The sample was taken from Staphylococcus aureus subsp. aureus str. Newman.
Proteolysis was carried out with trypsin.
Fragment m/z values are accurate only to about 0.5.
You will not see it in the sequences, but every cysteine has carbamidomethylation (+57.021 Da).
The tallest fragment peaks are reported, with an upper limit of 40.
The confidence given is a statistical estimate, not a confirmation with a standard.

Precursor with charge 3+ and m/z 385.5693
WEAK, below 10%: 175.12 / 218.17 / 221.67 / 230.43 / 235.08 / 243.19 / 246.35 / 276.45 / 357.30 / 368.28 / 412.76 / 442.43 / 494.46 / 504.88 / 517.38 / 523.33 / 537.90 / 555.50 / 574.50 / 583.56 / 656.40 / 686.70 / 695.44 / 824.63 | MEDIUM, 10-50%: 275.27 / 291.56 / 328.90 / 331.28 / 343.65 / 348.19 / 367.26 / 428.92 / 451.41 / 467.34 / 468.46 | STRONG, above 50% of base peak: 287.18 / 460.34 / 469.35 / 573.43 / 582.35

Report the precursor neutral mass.
Result 1153.686 Da; calc: (m/z − 1.00728) × 3.

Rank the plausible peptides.
HLFALLELAK
Confidence in the match: 0.99

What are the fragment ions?
218.17 (y2), 235.08 (b4^2), 287.18 (y5^2), 291.56 (b5^2), 331.28 (y3), 343.65 (y6^2), 348.19 (b6^2), 412.76 (b7^2), 460.34 (y4), 469.35 (b4 or b8^2), 504.88 (b9^2), 573.43 (y5), 574.50 (y5+i), 582.35 (b5), 695.44 (b6), 824.63 (b7)

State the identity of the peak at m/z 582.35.
What appears at m/z 582.35 is b5, namely the first 5 residues (HLFAL), charge 1+.